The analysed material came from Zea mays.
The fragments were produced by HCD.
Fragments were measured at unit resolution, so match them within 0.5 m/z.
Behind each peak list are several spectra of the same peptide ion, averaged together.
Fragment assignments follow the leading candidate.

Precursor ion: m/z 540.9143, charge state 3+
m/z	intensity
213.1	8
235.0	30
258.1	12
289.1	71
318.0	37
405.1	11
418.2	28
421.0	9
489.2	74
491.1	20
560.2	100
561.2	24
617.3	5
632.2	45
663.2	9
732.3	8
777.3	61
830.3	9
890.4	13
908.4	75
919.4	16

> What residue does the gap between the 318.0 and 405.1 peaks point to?
The interval measures 87.1 and matches serine (S), residue mass 87.0.

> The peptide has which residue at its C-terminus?
Arginine, symbol R.

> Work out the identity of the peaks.
  289.1 y2
  318.0 b3
  405.1 b4
  418.2 y3
  489.2 y4
  560.2 y5
  561.2 y5 13C
  777.3 b8
  830.3 b9-H2O
  919.4 b10

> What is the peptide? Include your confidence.
M(ox)GLSDAADAAAAAAENR - secure

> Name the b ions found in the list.
b3, b4, b8 and b10.

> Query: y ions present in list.
y2, y3, y4 and y5.

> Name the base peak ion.
The ion at m/z 560.2 is y5, corresponding to the last 5 residues (AAENR), charge 1+.

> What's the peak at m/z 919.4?
That peak, m/z 919.4, is b10: the first 10 residues (MGLSDAADAA), charge 1+.